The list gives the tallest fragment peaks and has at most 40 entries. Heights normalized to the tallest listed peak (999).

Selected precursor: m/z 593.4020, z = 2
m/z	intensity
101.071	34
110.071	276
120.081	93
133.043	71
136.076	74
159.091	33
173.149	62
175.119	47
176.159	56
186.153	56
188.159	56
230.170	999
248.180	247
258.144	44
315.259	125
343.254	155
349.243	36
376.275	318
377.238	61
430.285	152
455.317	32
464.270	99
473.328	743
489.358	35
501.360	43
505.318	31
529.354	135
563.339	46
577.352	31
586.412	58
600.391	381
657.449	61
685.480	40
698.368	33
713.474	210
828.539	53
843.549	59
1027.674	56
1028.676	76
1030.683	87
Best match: [+229.1629]-LSVAIPK[+229.1629] - firm, 99%
Modifications: a TMT 6/10/11-plex tag on the N-terminus and a TMT 6/10/11-plex tag on K7 | Monoisotopic mass: 1184.7898 Da | Cleavages seen: 6 of 6 | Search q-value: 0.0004 | Protein's organism: Mus musculus | Observed mass: 1184.789 Da | Residues the ladder does not order: none
Marked peaks: 376.275 y1, 473.328 y2, 586.412 y3, 657.449 y4, 843.549 y6, 343.254 b1, 430.285 b2, 529.354 b3, 600.391 b4, 713.474 b5, 455.317 y2-H2O, 315.259 a1, 501.360 a3, 685.480 a5, 258.144 internal SVA, 230.170 tag ion

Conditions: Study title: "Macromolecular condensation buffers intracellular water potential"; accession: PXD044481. organism=Mus musculus. The protease here was trypsin. MS2 spectra: HCD, acquired on Q Exactive.